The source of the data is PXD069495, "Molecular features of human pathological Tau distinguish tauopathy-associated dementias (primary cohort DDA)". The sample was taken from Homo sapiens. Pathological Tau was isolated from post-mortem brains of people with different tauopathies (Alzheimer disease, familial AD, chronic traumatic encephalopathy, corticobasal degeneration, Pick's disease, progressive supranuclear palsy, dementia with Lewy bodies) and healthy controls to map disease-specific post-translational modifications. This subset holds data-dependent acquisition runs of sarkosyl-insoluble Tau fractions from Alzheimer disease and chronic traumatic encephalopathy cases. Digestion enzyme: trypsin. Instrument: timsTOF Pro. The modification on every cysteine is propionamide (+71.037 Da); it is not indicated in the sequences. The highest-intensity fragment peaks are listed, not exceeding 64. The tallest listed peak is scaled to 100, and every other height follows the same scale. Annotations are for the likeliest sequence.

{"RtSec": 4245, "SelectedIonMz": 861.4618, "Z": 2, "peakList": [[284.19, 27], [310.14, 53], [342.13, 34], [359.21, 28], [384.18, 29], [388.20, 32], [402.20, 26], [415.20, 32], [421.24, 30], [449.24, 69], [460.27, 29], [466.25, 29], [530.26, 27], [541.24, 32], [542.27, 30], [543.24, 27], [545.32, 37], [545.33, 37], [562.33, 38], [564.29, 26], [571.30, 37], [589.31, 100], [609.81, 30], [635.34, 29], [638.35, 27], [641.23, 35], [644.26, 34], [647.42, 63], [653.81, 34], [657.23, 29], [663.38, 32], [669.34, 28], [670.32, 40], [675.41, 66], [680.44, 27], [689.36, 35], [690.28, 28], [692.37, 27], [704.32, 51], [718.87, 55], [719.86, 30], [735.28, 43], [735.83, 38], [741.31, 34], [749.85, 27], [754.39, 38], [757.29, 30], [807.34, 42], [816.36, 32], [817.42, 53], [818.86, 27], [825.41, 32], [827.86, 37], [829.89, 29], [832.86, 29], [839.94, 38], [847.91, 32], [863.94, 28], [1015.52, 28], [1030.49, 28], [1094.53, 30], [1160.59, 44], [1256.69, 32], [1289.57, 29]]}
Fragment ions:
* 460.27 = y3 +RER
* 589.31 = y4 +E
* 817.42 = y6 +LD
* 1160.59 = y9 +ITE
* 718.87 = y11^2 +YI
* 754.39 = y12^2 +A
* 449.24 = b4
* 562.33 = b5 +I
* 675.41 = b6 +I
* 571.30 = y4-H2O
* 421.24 = a4
Shortlist: {"TLAYIITELDERER": "99%"}
PTMs: none
Elemental formula: C75H124N20O26
Theoretical neutral mass: 1720.8996 Da
Precursor error: +5.5 ppm
Explained intensity: 24%
Cleavages seen: 8 of 13
Species: Homo sapiens
Order not fixed by the main ion series: T1-L2, T7-E8, L9-D10, R12-R14